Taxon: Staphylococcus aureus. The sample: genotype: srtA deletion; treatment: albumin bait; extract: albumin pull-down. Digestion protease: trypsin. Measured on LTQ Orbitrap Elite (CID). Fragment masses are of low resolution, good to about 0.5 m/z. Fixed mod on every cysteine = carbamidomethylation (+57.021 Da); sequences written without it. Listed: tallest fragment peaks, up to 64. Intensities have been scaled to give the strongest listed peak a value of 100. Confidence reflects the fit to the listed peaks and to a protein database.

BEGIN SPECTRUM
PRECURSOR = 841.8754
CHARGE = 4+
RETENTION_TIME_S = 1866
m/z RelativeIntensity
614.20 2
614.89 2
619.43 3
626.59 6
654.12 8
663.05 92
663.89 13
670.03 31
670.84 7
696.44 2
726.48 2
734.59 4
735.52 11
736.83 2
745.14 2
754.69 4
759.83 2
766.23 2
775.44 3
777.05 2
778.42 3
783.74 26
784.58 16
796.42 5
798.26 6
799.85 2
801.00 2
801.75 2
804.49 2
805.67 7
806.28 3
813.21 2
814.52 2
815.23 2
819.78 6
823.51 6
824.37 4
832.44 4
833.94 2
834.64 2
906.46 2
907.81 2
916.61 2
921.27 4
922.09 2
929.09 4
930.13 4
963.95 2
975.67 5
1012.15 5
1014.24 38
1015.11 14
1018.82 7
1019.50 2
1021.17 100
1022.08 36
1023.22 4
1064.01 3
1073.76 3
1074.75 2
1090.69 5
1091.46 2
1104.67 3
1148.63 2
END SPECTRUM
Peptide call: no peptide assigned